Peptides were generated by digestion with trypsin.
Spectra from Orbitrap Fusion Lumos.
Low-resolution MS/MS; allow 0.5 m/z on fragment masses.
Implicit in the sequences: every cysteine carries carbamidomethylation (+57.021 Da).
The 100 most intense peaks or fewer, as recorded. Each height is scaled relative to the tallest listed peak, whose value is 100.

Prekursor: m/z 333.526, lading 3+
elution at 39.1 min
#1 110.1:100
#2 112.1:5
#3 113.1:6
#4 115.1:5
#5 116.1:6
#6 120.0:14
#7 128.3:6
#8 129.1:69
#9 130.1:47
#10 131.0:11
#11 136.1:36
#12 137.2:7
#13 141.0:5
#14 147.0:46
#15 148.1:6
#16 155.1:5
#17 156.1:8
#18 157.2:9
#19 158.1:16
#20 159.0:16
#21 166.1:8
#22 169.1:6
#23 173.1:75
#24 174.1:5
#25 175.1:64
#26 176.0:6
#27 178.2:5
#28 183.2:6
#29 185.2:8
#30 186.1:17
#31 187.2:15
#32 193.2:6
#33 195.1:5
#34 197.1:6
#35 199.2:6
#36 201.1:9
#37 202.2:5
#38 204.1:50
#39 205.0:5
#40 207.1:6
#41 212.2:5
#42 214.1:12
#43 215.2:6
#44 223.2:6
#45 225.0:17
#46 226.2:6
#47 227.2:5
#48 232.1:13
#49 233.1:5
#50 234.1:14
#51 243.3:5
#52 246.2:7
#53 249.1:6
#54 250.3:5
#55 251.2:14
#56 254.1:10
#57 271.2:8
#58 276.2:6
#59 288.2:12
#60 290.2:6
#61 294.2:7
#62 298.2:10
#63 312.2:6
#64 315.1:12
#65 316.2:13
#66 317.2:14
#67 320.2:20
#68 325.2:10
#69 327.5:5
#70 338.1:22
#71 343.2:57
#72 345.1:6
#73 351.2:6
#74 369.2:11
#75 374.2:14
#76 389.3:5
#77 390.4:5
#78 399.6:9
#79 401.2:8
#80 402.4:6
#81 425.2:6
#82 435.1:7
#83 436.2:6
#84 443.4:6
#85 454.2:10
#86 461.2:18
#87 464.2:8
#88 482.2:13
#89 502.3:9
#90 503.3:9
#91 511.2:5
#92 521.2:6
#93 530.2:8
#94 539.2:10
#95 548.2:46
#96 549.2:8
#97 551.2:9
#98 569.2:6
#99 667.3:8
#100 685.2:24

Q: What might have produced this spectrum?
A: {"LSLHSSGLGK": "very high"}

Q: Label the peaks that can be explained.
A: 147.0 y1; 204.1 y2; 317.2 y3; 159.0 y3++; 374.2 y4; 461.2 y5; 548.2 y6; 685.2 y7; 343.2 y7++; 399.6 y8++; 201.1 b2; 129.1 y1-H2O; 173.1 a2; 110.1 H immonium; 549.2 y6 isotope

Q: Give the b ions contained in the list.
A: b2.

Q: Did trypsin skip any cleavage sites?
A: There are none.